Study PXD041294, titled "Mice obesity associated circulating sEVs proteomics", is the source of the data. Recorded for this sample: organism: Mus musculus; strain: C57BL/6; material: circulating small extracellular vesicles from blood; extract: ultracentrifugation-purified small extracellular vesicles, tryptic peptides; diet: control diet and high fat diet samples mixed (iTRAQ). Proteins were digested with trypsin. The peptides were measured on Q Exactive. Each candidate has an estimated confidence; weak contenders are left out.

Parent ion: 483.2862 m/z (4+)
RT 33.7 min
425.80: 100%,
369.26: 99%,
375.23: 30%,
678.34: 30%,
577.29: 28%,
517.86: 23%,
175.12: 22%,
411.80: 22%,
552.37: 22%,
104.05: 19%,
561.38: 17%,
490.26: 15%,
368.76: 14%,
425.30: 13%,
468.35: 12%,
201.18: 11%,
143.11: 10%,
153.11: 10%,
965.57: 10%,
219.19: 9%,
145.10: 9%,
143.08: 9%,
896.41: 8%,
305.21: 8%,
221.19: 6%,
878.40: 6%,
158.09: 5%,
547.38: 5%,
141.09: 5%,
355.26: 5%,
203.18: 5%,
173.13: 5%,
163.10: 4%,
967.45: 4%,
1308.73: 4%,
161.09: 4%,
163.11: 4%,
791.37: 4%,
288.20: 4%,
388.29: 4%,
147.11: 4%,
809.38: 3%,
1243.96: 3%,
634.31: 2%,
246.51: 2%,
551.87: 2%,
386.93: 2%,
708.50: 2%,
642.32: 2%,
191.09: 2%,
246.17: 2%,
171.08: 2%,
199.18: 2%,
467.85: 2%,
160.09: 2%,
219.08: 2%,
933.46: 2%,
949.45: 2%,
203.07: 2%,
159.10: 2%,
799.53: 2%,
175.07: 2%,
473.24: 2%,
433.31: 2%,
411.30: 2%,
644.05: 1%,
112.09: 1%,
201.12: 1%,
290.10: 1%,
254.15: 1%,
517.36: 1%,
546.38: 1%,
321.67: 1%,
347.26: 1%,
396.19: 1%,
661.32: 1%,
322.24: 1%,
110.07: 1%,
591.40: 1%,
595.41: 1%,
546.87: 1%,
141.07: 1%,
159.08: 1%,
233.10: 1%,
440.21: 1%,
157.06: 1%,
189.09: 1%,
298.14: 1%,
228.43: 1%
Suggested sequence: [iTRAQ8plex]-K[iTRAQ8plex]LIASMTSDSLR
Confidence in the match: 0.99
Modifications: an iTRAQ 8-plex tag on the N-terminus and an iTRAQ 8-plex tag on K1
Calculated monoisotopic mass: 1929.1179 Da
Precursor error: -1.1 ppm
Matched intensity: 70%
Bonds covered: 11 of 11
Neutral mass: 1929.116 Da
Residues whose order the peaks leave open: none
What each peak is: immonium M (104.05), immonium R-NH3 (112.09), internal-AS-H2O (141.07), y1-NH3+ (158.09), internal-AS (159.08), internal-TS-CO (161.09), internal-TS-H2O (171.08), internal-SL-CO (173.13), internal-SD-CO (175.07), y1+ (175.12), internal-TS (189.09), internal-SM-CO (191.09), internal-SL (201.12), internal-SD (203.07), internal-SM (219.08), internal-MT (233.10), y2+ (288.20), internal-SDS (290.10), cleaved tag (305.21), b1++ (369.26), y3+ (375.23), y7-H2O++ (396.19), b2++ (425.80), y4-NH3+ (473.24), y4+ (490.26), b4++ (517.86), b5-H2O++ (552.37), b5++ (561.38), y5+ (577.29), p+++ (644.05), y6-NH3+ (661.32), y6+ (678.34), y7-H2O+ (791.37), y7+ (809.38), y8-H2O+ (878.40), y8+ (896.41), y9-H2O+ (949.45), p++ (965.57), y9+ (967.45)